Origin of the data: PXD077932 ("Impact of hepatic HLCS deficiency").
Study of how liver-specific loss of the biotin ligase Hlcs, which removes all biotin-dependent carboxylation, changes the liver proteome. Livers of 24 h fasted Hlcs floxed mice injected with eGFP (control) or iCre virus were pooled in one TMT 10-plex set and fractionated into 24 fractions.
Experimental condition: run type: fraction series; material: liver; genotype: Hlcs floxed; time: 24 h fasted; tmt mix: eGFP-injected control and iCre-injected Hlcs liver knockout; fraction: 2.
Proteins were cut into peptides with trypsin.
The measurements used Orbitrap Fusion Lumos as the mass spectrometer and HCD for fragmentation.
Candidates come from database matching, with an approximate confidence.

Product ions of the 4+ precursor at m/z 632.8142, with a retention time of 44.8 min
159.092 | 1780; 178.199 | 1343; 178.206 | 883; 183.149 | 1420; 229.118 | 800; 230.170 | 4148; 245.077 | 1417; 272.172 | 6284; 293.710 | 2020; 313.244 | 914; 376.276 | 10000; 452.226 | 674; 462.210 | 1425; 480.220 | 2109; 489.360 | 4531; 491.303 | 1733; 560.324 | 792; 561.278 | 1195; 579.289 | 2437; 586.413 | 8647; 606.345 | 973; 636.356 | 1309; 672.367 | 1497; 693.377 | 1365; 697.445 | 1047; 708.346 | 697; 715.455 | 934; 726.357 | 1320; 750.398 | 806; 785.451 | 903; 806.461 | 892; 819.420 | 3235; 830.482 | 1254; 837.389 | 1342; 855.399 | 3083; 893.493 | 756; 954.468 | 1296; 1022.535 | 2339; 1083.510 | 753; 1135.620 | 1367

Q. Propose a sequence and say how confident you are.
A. ENVHVFEVEGNSDELDEPIK[+229.1629]
Conf.: firm

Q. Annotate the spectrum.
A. internal EV 229.118 | whole tag 230.170 | internal DE 245.077 | y3 2+ 293.710 | y1 376.276 | a4 452.226 | b4-H2O 462.210 | b4 480.220 | y2 489.360 | b5-H2O 561.278 | b5 579.289 | y3 586.413 | y4-H2O 697.445 | b6-H2O 708.346 | y4 715.455 | b6 726.357 | y5 830.482 | b7-H2O 837.389 | b7 855.399 | b8 954.468 | b9 1083.510

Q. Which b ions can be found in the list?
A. b4, b5, b6, b7, b8 and b9.

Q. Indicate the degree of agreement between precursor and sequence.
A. Error -0.2 ppm vs. calculated m/z 632.8143.